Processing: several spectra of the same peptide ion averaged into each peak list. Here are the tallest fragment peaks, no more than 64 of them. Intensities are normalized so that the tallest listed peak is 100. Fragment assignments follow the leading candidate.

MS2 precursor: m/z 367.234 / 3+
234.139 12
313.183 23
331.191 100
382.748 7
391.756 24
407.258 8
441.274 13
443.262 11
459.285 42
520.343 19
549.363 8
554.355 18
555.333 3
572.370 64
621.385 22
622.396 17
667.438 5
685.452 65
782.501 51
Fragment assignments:
y2 +SK	234.139
y3 +P	331.191
y4 +K	459.285
y5 +L	572.370
y6 +L	685.452
y7 +P	782.501
y7++	391.756
y3-H2O	313.183
y4-H2O	441.274
y5-H2O	554.355
y5-NH3	555.333
y6-H2O	667.438
y7-H2O++	382.748
internal-PLLKP	549.363
Call: FGLPLLKPSK
Chance of being right: 99%
Competing matches: none
Modified residues: none; Chemical formula: C54H90N12O12; Matched intensity: 85%; Bond coverage: 6 of 9; Order not fixed by the main ion series: F1-L3, S9-K10

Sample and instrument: Sample: Zea mays. Fragmentation was carried out by CID.